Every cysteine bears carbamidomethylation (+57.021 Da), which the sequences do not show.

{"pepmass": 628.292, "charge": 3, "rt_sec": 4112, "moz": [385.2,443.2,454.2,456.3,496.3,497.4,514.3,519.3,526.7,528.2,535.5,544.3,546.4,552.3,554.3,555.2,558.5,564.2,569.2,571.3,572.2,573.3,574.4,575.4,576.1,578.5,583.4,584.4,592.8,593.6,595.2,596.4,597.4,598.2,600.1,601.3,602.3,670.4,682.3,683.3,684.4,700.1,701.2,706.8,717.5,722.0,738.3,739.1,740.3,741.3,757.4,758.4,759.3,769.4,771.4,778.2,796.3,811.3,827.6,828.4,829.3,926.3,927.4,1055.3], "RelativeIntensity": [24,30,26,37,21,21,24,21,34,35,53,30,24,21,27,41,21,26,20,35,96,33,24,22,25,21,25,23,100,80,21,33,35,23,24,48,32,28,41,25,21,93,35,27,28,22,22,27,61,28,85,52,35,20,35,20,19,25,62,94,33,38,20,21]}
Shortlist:
1. IK(+8.01)DM(+15.99)DLWEQQEEER(+10.01), 0.85
Formula: C66[13C]12H121N15[15N]6O30S
Backbone bonds with an ion: 6 of 13
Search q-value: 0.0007
From protein: Eukaryotic translation initiation factor 3 subunit A (EIF3A, Q14152)
Location: 719-732
Taxon: Homo sapiens
Measured neutral mass: 1881.854 Da
Residues the ladder does not order: I1-L6, E12-R14
Annotation:
443.2 y3
528.2 b8^2
554.3 y4-18
572.2 y4
573.3 y4 isotope
700.1 y5
701.2 y5 isotope
740.3 b6
741.3 b6 isotope
811.3 y6-17
828.4 y6
829.3 y6 isotope
926.3 b7
927.4 b7 isotope
1055.3 b8

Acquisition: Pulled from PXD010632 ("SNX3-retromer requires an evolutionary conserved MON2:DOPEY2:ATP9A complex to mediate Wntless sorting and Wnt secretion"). This one is from Homo sapiens. Conditions of this sample: strain: RPE-1; material: cell lysate; extract: GFP nanotrap immunoprecipitation; silac channels: GFP (light), GFP-SNX3 (medium), GFP-SNX12 (heavy). The protease here was trypsin. For these measurements the instrument was LTQ Orbitrap Velos and fragmentation was done by CID. Low-resolution MS/MS; allow 0.5 m/z on fragment masses.